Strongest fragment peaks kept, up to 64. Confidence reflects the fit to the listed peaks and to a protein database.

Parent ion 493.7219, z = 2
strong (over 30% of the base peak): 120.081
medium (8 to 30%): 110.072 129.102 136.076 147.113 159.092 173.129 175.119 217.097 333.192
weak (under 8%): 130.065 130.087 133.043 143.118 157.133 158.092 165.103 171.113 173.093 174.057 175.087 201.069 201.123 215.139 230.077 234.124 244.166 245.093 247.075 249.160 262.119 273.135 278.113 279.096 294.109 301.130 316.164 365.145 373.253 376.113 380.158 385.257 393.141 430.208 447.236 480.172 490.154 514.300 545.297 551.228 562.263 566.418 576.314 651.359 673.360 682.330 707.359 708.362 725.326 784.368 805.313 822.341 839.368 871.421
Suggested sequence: FNYDNWK, confident, 99%
Formula: C47H59N11O13 | Mass error: -0.1 ppm | Measured neutral mass: 985.429 Da
Explained peaks:
120.081 → imm F
129.102 → y1-H2O
130.087 → y1-NH3
136.076 → imm Y
147.113 → y1
159.092 → imm W
230.077 → int DN
234.124 → a2
245.093 → b2-NH3
262.119 → b2
273.135 → int NW-CO
278.113 → int NY
279.096 → int YD
301.130 → int NW
316.164 → y2-NH3
333.192 → y2
393.141 → int NYD
430.208 → y3-NH3
447.236 → y3
562.263 → y4
725.326 → y5
822.341 → y6-NH3
839.368 → y6

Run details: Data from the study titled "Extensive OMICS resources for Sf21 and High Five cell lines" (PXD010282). The study's record names Spodoptera frugiperda and Trichoplusia ni. Sample conditions: strain: Sf21; material: cells; extract: tryptic peptides, high pH reversed-phase prefractionated; method: MaxQuant Andromeda peak list, HCD FTMS. Enzyme used for proteolysis: trypsin. Charge deconvolution was applied to those fragments whose charge was readable.